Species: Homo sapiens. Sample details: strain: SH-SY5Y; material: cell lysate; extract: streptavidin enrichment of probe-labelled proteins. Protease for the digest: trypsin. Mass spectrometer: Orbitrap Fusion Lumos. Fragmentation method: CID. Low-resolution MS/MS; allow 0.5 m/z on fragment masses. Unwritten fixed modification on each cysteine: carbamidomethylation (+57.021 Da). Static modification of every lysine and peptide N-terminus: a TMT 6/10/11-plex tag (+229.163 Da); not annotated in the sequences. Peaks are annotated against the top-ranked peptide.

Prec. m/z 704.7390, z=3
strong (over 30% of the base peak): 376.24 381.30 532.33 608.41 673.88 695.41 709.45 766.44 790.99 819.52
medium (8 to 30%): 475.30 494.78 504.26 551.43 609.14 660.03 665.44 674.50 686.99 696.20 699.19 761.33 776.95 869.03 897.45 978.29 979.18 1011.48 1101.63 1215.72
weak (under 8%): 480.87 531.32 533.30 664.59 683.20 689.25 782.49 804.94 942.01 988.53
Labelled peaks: 376.24 y1, 475.30 y2, 532.33 y3, 695.41 y4, 766.44 y5, 897.45 y6, 1011.48 y7, 761.33 b4, 381.30 b4^2+, 988.53 b6, 494.78 b6^2+, 1101.63 b7, 551.43 b7^2+, 1215.72 b8, 608.41 b8^2+, 673.88 b9^2+, 709.45 b10^2+, 819.52 b12^2+
Top candidate: FRLDNLLNMAYGVK 0.99
Matched intensity: 66%
Backbone bonds with an ion: 9 of 13